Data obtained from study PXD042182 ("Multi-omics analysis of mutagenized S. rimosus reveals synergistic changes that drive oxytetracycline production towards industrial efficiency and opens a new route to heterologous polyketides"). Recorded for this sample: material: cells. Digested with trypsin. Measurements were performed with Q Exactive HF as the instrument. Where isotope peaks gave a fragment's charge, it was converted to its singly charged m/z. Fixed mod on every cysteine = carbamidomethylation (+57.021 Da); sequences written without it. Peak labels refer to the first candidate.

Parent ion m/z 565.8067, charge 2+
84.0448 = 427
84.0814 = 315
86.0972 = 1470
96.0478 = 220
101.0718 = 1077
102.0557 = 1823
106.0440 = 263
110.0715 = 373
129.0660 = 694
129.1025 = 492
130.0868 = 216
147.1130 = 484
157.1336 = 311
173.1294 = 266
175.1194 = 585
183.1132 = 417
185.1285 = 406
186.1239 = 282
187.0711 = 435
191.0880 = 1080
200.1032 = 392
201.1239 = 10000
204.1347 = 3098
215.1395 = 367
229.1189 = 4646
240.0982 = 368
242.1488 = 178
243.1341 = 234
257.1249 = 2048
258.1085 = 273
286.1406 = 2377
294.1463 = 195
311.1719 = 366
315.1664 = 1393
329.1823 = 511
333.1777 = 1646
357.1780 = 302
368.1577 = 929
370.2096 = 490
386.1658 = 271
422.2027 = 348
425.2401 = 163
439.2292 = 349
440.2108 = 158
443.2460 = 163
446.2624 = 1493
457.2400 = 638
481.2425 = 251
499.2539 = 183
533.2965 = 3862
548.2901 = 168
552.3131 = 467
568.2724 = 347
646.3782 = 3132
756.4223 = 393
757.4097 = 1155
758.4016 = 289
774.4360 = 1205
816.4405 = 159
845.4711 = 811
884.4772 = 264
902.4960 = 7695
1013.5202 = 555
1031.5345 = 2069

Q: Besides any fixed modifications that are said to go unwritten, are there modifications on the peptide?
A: No, there is none to report.

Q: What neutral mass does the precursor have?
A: The value is 1129.599 Da, the product of (m/z − 1.00728) and 2.

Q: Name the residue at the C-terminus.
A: K, that is, lysine.

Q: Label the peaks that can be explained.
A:
147.1130  y1 +K
204.1347  y2 +G
333.1777  y3 +E
446.2624  y4 +L
533.2965  y5 +S
646.3782  y6 +L
774.4360  y7 +Q
845.4711  y8 +A
902.4960  y9 +G
1031.5345  y10 +E
229.1189  b2 +VE
286.1406  b3 +G
357.1780  b4 +A
129.1025  y1-H2O
130.0868  y1-NH3
186.1239  y2-H2O
315.1664  y3-H2O
756.4223  y7-H2O
757.4097  y7-NH3
884.4772  y9-H2O
1013.5202  y10-H2O
201.1239  a2
329.1823  a4
129.0660  int(GA)
187.0711  int(EG)
200.1032  int(AQ)
215.1395  int(LE-CO)
240.0982  int(EGA-H2O)
242.1488  int(QL)
243.1341  int(LE)
257.1249  int(GAQ)
258.1085  int(EGA)
370.2096  int(GAQL)
386.1658  int(EGAQ)
84.0448  Imm-E-H2O
84.0814  Imm-K-NH3
86.0972  Imm-L/I
101.0718  Imm-Q
102.0557  Imm-E

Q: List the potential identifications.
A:
#1 VEGAQLSLEGK | 99%

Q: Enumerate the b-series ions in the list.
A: b2, b3 and b4.